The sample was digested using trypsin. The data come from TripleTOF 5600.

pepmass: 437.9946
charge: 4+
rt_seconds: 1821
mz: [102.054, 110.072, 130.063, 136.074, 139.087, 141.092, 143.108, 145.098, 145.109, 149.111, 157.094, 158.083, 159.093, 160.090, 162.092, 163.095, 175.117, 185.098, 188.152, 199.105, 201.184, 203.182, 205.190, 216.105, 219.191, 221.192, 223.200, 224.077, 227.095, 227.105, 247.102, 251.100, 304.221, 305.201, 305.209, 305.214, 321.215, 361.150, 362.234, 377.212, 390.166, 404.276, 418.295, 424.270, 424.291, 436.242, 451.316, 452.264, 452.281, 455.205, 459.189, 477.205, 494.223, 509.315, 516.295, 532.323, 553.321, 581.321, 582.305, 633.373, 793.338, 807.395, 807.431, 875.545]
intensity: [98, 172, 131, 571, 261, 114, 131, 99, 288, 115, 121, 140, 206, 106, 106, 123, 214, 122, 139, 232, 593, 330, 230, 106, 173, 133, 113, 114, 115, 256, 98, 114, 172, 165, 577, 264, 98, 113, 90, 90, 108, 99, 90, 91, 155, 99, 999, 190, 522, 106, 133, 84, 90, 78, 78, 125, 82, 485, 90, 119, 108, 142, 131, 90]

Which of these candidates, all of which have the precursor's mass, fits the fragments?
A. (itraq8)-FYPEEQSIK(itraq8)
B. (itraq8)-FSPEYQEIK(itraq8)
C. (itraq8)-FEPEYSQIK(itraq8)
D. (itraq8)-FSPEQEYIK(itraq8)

C: (itraq8)-FEPEYSQIK(itraq8).

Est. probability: 0.99
Identified fragments:
102.054  Imm-E
136.074  Imm-Y
305.214  intact tag
390.166  internal-PEY
424.291  a1
451.316  y1
452.281  b1
553.321  a2
581.321  b2
807.431  b4